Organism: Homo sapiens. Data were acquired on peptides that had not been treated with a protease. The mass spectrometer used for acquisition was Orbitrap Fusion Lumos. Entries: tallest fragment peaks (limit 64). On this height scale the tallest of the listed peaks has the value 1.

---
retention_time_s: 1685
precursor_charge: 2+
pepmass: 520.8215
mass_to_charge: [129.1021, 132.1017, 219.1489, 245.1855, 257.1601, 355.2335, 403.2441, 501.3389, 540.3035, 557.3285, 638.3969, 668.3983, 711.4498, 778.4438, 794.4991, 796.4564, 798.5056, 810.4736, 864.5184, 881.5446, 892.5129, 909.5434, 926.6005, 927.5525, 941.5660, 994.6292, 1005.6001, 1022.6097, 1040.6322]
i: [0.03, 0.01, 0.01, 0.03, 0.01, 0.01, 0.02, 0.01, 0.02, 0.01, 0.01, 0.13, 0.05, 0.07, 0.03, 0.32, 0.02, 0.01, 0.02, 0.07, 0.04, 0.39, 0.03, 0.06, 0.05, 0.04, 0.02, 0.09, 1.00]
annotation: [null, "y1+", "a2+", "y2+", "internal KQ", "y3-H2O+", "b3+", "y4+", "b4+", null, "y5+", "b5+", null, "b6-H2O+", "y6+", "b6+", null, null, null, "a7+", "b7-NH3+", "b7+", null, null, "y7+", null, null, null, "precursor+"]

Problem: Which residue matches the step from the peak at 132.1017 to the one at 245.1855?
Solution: Observed difference: 113.0838. Matching residue: leucine or isoleucine (L/I). Residue mass: 113.0841.

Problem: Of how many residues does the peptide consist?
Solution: Residues: 8.

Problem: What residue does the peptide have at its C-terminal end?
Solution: Leucine or isoleucine, symbol L/I.

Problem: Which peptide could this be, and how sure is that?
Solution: VFRHKQLL
Match probability: 99%

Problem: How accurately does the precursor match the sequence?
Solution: theoretical_mz=520.8218; error=-0.6 ppm.

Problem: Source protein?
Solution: Putative RRN3-like protein RRN3P1 (RRN3P1, Q2M238), residues 93 to 100; the same sequence is also encoded elsewhere (other genes: 1).

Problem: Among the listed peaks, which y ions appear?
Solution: y1, y2, y4, y5, y6 and y7.

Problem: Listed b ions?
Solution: b3, b4, b5, b6 and b7.